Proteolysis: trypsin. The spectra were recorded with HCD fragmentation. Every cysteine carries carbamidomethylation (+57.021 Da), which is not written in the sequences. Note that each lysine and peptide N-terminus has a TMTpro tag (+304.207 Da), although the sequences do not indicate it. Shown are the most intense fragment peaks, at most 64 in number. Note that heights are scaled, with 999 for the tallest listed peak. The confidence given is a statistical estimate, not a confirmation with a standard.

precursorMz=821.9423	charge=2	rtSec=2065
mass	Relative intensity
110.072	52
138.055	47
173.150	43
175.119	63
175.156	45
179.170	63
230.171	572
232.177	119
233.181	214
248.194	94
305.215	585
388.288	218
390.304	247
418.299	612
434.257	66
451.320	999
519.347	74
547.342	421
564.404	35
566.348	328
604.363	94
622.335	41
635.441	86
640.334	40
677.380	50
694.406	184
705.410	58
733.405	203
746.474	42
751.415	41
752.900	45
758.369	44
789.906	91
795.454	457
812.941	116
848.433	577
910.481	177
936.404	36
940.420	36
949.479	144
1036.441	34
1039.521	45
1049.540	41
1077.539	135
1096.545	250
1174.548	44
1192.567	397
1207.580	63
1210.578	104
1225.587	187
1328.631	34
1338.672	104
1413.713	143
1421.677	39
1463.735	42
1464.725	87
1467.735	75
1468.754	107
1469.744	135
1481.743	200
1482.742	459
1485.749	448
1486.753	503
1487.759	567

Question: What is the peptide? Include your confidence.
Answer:
1. LEGEN[+0.9840]TQDK (0.99)

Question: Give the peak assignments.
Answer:
mz,ion
305.215,whole tag
390.304,a1
418.299,b1
451.320,y1
519.347,a2
547.342,b2
566.348,y2
604.363,b3
677.380,y3-17
694.406,y3
705.410,a4
733.405,b4
795.454,y4
812.941,p-18(2+)
848.433,b5
910.481,y5
949.479,b6
1039.521,y6
1049.540,a7
1077.539,b7
1096.545,y7
1174.548,b8-18
1192.567,b8
1207.580,y8-18
1225.587,y8

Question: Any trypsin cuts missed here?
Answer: Missed cleavages: none.

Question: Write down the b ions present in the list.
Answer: b1, b2, b3, b4, b5, b6, b7 and b8.

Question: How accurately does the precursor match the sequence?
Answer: By calculation the m/z is 821.9426, which means an error of -0.4 ppm.

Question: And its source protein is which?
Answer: Staphylococcal nuclease domain-containing protein 1 (SND1, Q7KZF4, Homo sapiens), residues 378 to 386.